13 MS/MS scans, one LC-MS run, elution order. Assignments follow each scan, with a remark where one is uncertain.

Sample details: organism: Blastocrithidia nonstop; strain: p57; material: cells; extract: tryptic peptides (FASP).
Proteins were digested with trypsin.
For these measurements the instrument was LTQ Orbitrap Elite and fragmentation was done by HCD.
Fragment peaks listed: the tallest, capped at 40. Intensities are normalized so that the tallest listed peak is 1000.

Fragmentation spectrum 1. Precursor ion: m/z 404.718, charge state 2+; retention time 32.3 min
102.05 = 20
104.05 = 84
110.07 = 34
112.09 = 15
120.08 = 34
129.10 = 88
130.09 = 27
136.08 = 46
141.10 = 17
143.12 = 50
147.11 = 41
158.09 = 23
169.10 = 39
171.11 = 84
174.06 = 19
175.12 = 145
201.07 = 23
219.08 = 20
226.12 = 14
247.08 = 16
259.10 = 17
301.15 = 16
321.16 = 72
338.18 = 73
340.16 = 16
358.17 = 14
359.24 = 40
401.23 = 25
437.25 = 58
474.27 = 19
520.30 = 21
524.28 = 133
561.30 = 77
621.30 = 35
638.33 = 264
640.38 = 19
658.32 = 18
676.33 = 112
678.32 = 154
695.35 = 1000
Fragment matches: {"y6": 695.35, "y5": 638.33, "y6-NH3": 678.32, "y1": 175.12, "y4": 524.28, "b2": 171.11, "y2": 338.18, "y2-NH3": 321.16, "y3": 437.25, "a2": 143.12, "immonium Y": 136.08, "y5-NH3": 621.30, "y1-NH3": 158.09, "GNS internal": 259.10, "NSV internal": 301.15, "immonium R-NH3": 112.09, "GNSV internal": 358.17}
Best match: IGNSVYR
Assignment confidence: 0.99
Calculated monoisotopic mass: 807.4239 Da
Explained intensity: 73%
Neutral mass: 807.421 Da

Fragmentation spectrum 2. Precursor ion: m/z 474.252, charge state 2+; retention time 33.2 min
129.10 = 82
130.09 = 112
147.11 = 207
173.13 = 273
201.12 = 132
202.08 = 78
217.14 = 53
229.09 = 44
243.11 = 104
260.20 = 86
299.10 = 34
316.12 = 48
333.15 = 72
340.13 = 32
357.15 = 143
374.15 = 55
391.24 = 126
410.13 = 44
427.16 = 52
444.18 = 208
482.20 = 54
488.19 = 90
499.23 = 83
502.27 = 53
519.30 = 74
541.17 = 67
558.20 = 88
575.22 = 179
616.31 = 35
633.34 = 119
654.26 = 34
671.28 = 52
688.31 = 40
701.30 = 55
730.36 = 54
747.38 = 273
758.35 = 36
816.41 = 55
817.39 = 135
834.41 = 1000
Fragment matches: {"y7": 834.41, "a2": 173.13, "y6": 747.38, "SNNQ internal": 444.18, "y1": 147.11, "NNQ internal": 357.15, "y7-NH3": 817.39, "b2": 201.12, "y3": 391.24, "y5": 633.34, "y1-NH3": 130.09, "NQ internal": 243.11, "NNQM internal": 488.19, "y2": 260.20, "y1-H2O": 129.10, "SN internal": 202.08, "y4": 519.30, "NQM internal": 374.15, "y7-H2O": 816.41, "y6-NH3": 730.36, "y4-NH3": 502.27, "b6-NH3": 671.28, "SNN internal": 316.12, "NN internal": 229.09, "b6": 688.31, "y5-NH3": 616.31}
Best match: ISNNQMIK
Assignment confidence: 0.99
Calculated monoisotopic mass: 946.4906 Da
Explained intensity: 81%
Neutral mass: 946.489 Da

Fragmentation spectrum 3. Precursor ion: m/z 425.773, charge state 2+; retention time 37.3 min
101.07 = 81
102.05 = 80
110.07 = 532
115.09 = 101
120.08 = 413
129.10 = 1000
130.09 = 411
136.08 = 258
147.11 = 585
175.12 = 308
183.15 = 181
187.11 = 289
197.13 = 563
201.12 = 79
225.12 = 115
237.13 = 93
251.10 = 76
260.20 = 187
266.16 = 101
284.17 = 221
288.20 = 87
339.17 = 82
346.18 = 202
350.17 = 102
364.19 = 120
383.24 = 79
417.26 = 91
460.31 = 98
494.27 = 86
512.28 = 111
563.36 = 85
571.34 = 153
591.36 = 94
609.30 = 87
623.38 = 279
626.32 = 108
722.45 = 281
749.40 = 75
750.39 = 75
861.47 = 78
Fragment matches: {"y1-H2O": 129.10, "y1": 147.11, "y1-NH3": 130.09, "y6": 722.45, "y5": 623.38, "immonium Y": 136.08, "YSL-H2O internal": 346.18, "y2": 260.20, "YSL internal": 364.19, "VYS internal": 350.17, "y4": 460.31, "b5": 591.36, "precursor-NH3²⁺": 417.26, "a5": 563.36}
Best match: KVYSLIK
Assignment confidence: 0.85
Other possibilities: something unlisted 0.15
Calculated monoisotopic mass: 849.5324 Da
Explained intensity: 47%
Neutral mass: 849.531 Da

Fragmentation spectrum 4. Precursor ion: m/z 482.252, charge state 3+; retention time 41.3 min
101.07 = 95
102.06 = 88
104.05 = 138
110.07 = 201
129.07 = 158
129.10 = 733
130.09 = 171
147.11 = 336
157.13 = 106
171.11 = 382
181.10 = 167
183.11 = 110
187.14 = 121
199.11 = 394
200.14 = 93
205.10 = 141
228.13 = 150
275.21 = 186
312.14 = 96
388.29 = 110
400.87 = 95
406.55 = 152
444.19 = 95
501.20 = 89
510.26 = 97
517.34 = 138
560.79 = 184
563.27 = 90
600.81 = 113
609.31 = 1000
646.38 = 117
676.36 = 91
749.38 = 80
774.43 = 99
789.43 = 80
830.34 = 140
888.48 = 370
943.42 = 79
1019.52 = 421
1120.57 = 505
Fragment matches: {"y10²⁺": 609.31, "y1-H2O": 129.10, "y9": 1120.57, "y8": 1019.52, "PT internal": 199.11, "PT-CO internal": 171.11, "y7": 888.48, "y1": 147.11, "y2": 275.21, "y9²⁺": 560.79, "y1-NH3": 130.09, "PT-H2O internal": 181.10, "b2": 129.07, "y10³⁺": 406.55, "b3": 228.13, "immonium M": 104.05, "y4": 517.34, "y5": 646.38, "y10-NH3²⁺": 600.81, "y3": 388.29, "y6": 774.43, "y8²⁺": 510.26, "a2": 101.07, "PTMN internal": 444.19, "a3": 200.14, "NQEE internal": 501.20, "immonium E": 102.06}
Best match: AGVPTMNQEELKK
Assignment confidence: 0.99
Calculated monoisotopic mass: 1443.7392 Da
Explained intensity: 82%
Neutral mass: 1443.734 Da

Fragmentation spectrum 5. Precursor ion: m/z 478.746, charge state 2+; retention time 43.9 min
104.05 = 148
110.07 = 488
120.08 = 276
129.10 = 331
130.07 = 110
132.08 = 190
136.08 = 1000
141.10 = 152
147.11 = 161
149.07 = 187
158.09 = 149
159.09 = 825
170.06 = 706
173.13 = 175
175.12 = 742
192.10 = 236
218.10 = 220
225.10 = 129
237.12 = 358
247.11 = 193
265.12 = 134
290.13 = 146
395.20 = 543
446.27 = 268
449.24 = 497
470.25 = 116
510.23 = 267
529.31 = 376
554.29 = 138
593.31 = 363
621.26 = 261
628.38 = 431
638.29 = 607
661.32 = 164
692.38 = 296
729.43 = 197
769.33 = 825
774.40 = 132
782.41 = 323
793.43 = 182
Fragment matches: {"immonium Y": 136.08, "y1": 175.12, "y6-CH4SO": 628.38, "y5-CH4SO": 529.31, "y5": 593.31, "a2": 237.12, "y6": 692.38, "y4": 446.27, "y7-CH4SO": 729.43, "b2-H2O": 247.11, "y7": 793.43, "y1-NH3": 158.09, "immonium M": 104.05, "b2": 265.12}
Best match: YTVM[Oxidation]TLGR
Assignment confidence: 0.90
Calculated monoisotopic mass: 955.4797 Da
Explained intensity: 37%
Neutral mass: 955.477 Da

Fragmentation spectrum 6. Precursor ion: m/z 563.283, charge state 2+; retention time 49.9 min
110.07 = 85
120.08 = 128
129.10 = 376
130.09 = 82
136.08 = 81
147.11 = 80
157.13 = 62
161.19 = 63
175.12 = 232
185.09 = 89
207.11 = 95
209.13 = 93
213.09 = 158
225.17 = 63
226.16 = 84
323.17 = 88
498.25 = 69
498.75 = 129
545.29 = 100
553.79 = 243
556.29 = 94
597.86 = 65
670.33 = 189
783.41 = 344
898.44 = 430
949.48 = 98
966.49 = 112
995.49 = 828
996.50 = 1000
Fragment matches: none
Best match: none found
Neutral mass: 1124.551 Da

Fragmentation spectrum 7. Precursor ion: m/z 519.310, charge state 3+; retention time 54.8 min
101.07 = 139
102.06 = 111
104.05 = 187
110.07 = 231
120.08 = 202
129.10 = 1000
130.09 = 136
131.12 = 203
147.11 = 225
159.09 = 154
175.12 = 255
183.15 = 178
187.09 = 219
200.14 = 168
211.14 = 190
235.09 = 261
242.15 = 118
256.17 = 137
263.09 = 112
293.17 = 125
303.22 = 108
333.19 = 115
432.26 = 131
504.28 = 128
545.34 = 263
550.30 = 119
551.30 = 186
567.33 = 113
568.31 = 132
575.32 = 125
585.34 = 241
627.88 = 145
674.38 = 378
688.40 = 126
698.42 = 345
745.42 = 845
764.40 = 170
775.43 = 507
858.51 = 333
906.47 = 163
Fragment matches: {"y6": 745.42, "y5": 674.38, "b6": 698.42, "y7": 858.51, "y4": 545.34, "y1": 175.12, "b5": 585.34, "immonium Q": 101.07, "b5-NH3": 568.31, "y3": 432.26, "b5²⁺": 293.17, "b5-H2O": 567.33, "immonium E": 102.06, "y2": 303.22}
Best match: KIQNTLIAEIEKR
Assignment confidence: 0.99
Calculated monoisotopic mass: 1554.9093 Da
Explained intensity: 39%
Neutral mass: 1554.908 Da

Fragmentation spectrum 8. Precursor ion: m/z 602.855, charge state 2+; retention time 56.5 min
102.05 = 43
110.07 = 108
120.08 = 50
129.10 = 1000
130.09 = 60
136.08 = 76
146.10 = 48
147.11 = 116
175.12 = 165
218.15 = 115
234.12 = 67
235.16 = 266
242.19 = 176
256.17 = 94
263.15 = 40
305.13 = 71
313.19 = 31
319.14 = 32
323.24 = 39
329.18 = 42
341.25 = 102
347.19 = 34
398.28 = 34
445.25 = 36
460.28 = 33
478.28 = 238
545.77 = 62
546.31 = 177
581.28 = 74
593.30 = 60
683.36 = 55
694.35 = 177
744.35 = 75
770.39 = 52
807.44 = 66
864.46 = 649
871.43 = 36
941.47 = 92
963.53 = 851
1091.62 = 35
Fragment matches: {"y9": 963.53, "y8": 864.46, "y4": 478.28, "y6": 694.35, "y10²⁺": 546.31, "b2": 242.19, "y1": 175.12, "b3": 341.25, "y7": 807.44, "y5": 593.30, "immonium F": 120.08, "b3-H2O": 323.24, "y10": 1091.62, "b4": 398.28}
Best match: LKVGITDGFVR
Assignment confidence: 0.99
Calculated monoisotopic mass: 1203.6976 Da
Explained intensity: 51%
Neutral mass: 1203.695 Da

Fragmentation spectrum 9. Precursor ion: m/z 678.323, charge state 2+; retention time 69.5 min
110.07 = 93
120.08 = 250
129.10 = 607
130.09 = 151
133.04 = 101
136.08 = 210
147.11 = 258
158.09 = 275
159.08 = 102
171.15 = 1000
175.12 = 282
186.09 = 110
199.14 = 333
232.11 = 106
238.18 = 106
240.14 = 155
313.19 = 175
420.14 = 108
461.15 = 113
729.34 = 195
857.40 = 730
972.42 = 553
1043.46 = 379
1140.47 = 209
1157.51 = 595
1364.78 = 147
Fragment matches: {"a2": 171.15, "y7": 857.40, "y10": 1157.51, "y8": 972.42, "y9": 1043.46, "b2": 199.14, "y1": 175.12, "y1-NH3": 158.09, "immonium F": 120.08, "y10-NH3": 1140.47, "y5": 729.34, "b3": 313.19, "NA internal": 186.09}
Best match: VVNADGAEMFFR
Assignment confidence: 0.99
Calculated monoisotopic mass: 1354.6340 Da
Explained intensity: 69%
Neutral mass: 1354.631 Da

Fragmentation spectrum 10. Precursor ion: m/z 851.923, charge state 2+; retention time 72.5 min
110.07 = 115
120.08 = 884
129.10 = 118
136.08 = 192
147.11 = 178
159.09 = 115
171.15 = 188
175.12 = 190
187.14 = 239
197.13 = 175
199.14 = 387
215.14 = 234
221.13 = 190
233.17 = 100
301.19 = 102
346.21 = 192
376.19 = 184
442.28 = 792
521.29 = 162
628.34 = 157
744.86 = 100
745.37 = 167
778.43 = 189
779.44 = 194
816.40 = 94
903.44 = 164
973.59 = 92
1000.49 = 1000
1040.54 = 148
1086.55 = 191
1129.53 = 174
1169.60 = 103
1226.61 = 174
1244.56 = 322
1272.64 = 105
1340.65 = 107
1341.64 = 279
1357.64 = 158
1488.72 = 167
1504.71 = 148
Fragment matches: {"y10": 1000.49, "immonium F": 120.08, "y4": 442.28, "b2": 199.14, "y12": 1244.56, "b3": 346.21, "y1": 175.12, "a2": 171.15, "FLD internal": 376.19, "PV internal": 197.13, "y11": 1129.53, "y7": 745.37, "y9": 903.44, "y13": 1357.64, "y14": 1504.71, "y8": 816.40}
Best match: VVFLDEPSAGMDPVAR
Assignment confidence: 0.99
Calculated monoisotopic mass: 1701.8396 Da
Explained intensity: 58%
Neutral mass: 1701.831 Da

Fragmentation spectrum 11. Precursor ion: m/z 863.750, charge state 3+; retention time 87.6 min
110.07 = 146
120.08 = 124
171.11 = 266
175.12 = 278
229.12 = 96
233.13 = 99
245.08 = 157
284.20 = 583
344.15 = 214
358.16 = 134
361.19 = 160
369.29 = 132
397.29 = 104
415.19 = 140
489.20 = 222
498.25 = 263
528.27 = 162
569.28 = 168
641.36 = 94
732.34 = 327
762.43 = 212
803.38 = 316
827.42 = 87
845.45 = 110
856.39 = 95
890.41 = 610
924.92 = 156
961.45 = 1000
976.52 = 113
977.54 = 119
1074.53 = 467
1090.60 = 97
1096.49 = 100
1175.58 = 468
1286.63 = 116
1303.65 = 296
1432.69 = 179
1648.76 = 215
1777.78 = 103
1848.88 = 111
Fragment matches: none
Best match: no peptide assigned
Neutral mass: 2588.228 Da

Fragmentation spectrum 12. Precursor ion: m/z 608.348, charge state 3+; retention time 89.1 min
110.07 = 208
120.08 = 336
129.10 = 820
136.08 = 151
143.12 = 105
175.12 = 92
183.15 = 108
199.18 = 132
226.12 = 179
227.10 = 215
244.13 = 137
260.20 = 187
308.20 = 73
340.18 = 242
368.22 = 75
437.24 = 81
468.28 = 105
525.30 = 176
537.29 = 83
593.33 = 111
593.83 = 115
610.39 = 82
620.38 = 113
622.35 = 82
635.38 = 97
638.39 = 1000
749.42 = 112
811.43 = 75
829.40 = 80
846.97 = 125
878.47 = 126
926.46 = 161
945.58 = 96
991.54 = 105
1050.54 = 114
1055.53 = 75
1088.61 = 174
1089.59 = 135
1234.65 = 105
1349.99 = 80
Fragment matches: {"b6": 638.39, "immonium F": 120.08, "PE internal": 227.10, "y2": 260.20, "b5": 525.30, "y9": 1088.61, "DK internal": 244.13, "y7": 878.47, "b6-H2O": 620.38, "y6": 749.42, "y10²⁺": 593.33, "a2": 143.12, "LKPE internal": 468.28, "y8": 991.54, "y5": 635.38, "b9": 945.58, "PEIP internal": 437.24, "b7²⁺": 368.22, "IPP internal": 308.20}
Best match: GLKPEIPPLENFLDKL
Assignment confidence: 0.99
Calculated monoisotopic mass: 1822.0240 Da
Explained intensity: 51%
Neutral mass: 1822.022 Da

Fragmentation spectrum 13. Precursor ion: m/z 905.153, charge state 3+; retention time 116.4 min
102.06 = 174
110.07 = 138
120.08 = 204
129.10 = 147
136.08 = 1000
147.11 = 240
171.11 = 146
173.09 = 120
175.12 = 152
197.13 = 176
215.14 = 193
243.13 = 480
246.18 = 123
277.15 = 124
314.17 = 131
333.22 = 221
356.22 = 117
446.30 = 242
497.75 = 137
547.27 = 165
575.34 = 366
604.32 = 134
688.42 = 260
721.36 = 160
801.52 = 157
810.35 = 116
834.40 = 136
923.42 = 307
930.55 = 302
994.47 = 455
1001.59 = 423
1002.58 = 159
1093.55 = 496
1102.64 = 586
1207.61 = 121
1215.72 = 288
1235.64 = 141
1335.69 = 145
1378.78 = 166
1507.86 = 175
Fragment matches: none
Best match: unassigned
Neutral mass: 2712.437 Da